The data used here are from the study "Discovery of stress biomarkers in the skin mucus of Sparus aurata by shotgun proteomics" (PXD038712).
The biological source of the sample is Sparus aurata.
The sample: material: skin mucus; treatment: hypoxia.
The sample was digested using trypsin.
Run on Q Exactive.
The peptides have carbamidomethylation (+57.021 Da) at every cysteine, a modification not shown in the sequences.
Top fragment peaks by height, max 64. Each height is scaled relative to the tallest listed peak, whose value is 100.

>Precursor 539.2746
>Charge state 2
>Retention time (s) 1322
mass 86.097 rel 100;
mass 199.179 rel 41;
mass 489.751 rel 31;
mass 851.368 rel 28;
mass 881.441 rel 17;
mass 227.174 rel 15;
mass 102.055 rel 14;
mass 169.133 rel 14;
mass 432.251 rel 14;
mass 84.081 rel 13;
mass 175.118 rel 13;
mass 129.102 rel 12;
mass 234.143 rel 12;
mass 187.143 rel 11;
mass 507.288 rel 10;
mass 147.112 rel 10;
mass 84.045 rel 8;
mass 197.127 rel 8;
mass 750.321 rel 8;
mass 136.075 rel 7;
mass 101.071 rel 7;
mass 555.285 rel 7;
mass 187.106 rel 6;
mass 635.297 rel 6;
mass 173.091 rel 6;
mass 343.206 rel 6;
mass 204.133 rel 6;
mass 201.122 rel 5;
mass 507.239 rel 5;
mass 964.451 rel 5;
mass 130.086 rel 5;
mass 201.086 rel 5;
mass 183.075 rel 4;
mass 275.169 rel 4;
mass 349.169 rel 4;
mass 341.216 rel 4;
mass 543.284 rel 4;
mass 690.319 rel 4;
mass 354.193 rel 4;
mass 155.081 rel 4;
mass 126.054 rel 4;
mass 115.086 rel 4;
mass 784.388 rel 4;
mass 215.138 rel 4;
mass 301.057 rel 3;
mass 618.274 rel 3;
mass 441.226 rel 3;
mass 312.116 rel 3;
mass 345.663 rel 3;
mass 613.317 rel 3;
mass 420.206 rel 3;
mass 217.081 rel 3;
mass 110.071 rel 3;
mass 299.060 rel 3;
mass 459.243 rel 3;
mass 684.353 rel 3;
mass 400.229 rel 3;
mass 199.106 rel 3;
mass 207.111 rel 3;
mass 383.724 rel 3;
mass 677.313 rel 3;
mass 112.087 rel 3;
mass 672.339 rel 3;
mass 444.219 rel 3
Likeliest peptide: ILTDQSADSK (prob. 99%)
Elemental formula: C44H76N12O19 | Calculated monoisotopic mass: 1076.5350 Da | Backbone bonds with an ion: 9 of 9 | Protein match: Desmoplakin b (LOC115591463, A0A671W225) | Protein positions: 4078-4087 | Order not fixed by the main ion series: none
Explained peaks:
86.097  immonium L/I
199.179  a2
851.368  y8
227.174  b2
84.081  immonium K-NH3
129.102  y1-H2O
234.143  y2
187.143  internal LT-CO
147.112  y1
84.045  immonium Q-NH3
197.127  internal LT-H2O
750.321  y7
101.071  immonium Q
635.297  y6
507.239  y5
964.451  y9
130.086  y1-NH3
349.169  y3
215.138  internal LT
618.274  y6-NH3
420.206  y4
217.081  internal TD
Likely co-fragmented peptide: RATDVM[Oxidation]IAGK [z=2] - y2 204.133, y3 275.169, b4 444.219, b5 543.284, b6 690.319